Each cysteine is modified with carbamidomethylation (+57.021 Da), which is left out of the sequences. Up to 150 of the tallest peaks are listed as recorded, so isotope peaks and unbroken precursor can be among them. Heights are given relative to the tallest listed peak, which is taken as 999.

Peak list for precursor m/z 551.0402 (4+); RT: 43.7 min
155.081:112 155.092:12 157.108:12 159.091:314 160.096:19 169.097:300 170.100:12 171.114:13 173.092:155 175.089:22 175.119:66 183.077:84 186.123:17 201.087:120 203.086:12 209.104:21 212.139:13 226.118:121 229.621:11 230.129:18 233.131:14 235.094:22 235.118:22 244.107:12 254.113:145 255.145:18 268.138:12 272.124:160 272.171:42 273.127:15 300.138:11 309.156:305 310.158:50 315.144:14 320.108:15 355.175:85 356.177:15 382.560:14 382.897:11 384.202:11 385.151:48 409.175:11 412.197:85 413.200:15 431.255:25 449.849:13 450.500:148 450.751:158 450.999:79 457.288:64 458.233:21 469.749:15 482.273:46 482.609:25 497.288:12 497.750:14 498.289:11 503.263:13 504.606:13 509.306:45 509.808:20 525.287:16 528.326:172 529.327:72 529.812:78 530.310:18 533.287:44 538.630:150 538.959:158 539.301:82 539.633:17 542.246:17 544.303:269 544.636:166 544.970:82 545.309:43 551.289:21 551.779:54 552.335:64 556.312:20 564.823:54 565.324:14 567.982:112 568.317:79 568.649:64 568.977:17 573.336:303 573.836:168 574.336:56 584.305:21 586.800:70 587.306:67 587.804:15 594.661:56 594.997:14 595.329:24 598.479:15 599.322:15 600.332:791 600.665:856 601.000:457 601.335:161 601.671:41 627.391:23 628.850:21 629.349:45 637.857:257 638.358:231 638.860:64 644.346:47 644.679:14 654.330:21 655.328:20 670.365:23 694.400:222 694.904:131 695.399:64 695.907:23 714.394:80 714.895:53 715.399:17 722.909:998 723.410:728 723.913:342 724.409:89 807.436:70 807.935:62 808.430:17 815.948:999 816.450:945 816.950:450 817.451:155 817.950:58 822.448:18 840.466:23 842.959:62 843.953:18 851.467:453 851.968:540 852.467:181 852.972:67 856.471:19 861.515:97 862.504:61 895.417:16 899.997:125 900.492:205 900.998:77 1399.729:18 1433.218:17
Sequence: EAAMPAWGLEQRPHVAGKPR, 99%
Modified residues: none
Formula: C97H153N31O26S
Error: -0.3 ppm
Matched intensity: 83%
Bond coverage: 16 of 19
Observed mass: 2200.132 Da
Interpreted peaks:
| m/z | ion |
|---|---|
| 157.108 | y1-H2O |
| 159.091 | W immonium |
| 160.096 | W immonium iso1 |
| 169.097 | int PA |
| 170.100 | int PA iso1 |
| 171.114 | int GL |
| 173.092 | a2 |
| 175.089 | int AM-CO |
| 175.119 | y1 |
| 183.077 | b2-H2O |
| 186.123 | int GK |
| 201.087 | b2 |
| 203.086 | int AM |
| 235.118 | int PH |
| 244.107 | int WG |
| 254.113 | b3-H2O |
| 255.145 | y2-NH3 |
| 272.124 | b3 |
| 272.171 | y2 |
| 273.127 | b3 iso1 |
| 300.138 | int AMP |
| 315.144 | int AWG |
| 355.175 | int PAW |
| 356.177 | int PAW iso1 |
| 382.560 | y10^3+ |
| 382.897 | y10^3+ iso1 |
| 385.151 | b4-H2O |
| 412.197 | int PAWG |
| 413.200 | int PAWG iso1 |
| 431.255 | y8^2+ |
| 457.288 | y4 |
| 482.273 | y13^3+ |
| 482.609 | y13^3+ iso1 |
| 509.306 | y9^2+ |
| 509.808 | y9^2+ iso1 |
| 528.326 | y5 |
| 529.327 | y5 iso1 |
| 544.303 | y14^3+ |
| 544.636 | y14^3+ iso1 |
| 544.970 | y14^3+ iso2 |
| 545.309 | y14^3+ iso3 |
| 564.823 | y10-NH3^2+ |
| 565.324 | y10-NH3^2+ iso1 |
| 567.982 | y15^3+ |
| 568.317 | y15^3+ iso1 |
| 568.649 | y15^3+ iso2 |
| 573.336 | y10^2+ |
| 573.836 | y10^2+ iso1 |
| 574.336 | y10^2+ iso2 |
| 600.332 | y16^3+ |
| 600.665 | y16^3+ iso1 |
| 601.000 | y16^3+ iso2 |
| 601.335 | y16^3+ iso3 |
| 627.391 | y6 |
| 628.850 | y11-H2O^2+ |
| 629.349 | y11-NH3^2+ |
| 637.857 | y11^2+ |
| 638.358 | y11^2+ iso1 |
| 638.860 | y11^2+ iso2 |
| 694.400 | y12^2+ |
| 694.904 | y12^2+ iso1 |
| 695.399 | y12^2+ iso2 |
| 695.907 | y12^2+ iso3 |
| 714.394 | y13-NH3^2+ |
| 714.895 | y13-NH3^2+ iso1 |
| 715.399 | y13-NH3^2+ iso2 |
| 722.909 | y13^2+ |
| 723.410 | y13^2+ iso1 |
| 723.913 | y13^2+ iso2 |
| 724.409 | y13^2+ iso3 |
| 807.436 | y14-NH3^2+ |
| 807.935 | y14-NH3^2+ iso1 |
| 808.430 | y14-NH3^2+ iso2 |
| 815.948 | y14^2+ |
| 816.450 | y14^2+ iso1 |
| 816.950 | y14^2+ iso2 |
| 817.451 | y14^2+ iso3 |
| 842.959 | y15-NH3^2+ |
| 851.467 | y15^2+ |
| 851.968 | y15^2+ iso1 |
| 852.467 | y15^2+ iso2 |
| 852.972 | y15^2+ iso3 |
| 899.997 | y16^2+ |
| 900.492 | y16^2+ iso1 |
| 900.998 | y16^2+ iso2 |

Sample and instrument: Sample: Homo sapiens. Recorded for this sample: method: label-free. Enzymatic digestion was performed using trypsin. Which fragmentation method? HCD.